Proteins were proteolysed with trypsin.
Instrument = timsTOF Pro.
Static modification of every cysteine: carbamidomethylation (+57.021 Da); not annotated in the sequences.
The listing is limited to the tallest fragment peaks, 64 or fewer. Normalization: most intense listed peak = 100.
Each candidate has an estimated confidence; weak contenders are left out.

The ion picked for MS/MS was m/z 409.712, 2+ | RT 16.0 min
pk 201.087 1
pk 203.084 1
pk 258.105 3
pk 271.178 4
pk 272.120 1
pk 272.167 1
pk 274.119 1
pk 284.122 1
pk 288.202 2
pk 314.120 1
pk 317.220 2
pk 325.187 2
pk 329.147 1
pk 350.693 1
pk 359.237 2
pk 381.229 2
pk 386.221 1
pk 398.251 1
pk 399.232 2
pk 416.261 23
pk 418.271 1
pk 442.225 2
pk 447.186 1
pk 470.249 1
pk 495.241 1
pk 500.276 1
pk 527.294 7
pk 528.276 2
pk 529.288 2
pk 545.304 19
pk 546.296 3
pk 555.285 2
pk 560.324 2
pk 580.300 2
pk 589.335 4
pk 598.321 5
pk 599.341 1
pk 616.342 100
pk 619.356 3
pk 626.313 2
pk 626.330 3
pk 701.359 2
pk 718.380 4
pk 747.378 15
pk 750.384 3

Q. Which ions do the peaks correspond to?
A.
288.20 → y2
359.24 → y3
416.26 → y4
545.30 → y5
616.34 → y6
747.38 → y7
203.08 → b2
274.12 → b3
271.18 → y2-NH3
398.25 → y4-H2O
399.23 → y4-NH3
527.29 → y5-H2O
528.28 → y5-NH3
598.32 → y6-H2O
201.09 → internal AE
329.15 → internal AEGA

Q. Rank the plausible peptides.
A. AMAEGALR
Probability correct: 0.99
Other contenders: nothing close

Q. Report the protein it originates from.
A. Competence/damage-inducible protein CinA (CCNA_01811, A0A0H3C959), residues 85 to 92.

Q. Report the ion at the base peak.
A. The signal at m/z 616.342 is annotated y6: the last 6 residues (AEGALR), charge 1+.